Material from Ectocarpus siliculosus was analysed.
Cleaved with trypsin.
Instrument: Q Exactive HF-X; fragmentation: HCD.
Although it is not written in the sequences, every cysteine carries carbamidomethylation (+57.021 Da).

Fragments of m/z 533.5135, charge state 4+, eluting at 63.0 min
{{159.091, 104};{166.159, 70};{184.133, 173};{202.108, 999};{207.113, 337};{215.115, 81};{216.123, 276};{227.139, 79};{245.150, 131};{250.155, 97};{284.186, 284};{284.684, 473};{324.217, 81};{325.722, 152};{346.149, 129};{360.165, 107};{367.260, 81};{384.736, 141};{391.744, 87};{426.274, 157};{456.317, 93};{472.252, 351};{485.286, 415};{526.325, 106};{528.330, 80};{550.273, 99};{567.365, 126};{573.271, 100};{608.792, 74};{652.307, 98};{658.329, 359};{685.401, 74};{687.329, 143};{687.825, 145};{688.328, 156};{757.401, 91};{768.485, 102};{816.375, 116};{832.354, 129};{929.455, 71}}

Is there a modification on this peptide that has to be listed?
None to report.

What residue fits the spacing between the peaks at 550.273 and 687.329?
A gap of 137.056 fits histidine (H), residue mass 137.059.

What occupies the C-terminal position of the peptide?
Arginine, symbol R.

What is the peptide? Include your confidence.
RSLDWVASASELEHFNNR (99%)

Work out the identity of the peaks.
159.091 -> immonium W; 202.108 -> y3 2+; 472.252 -> b4; 550.273 -> y4; 573.271 -> y9 2+; 608.792 -> y10 2+; 652.307 -> y11 2+; 658.329 -> b5; 687.329 -> y5; 687.825 -> y12 2+; 688.328 -> y12 2+ isotope; 757.401 -> b6; 816.375 -> y6; 929.455 -> y7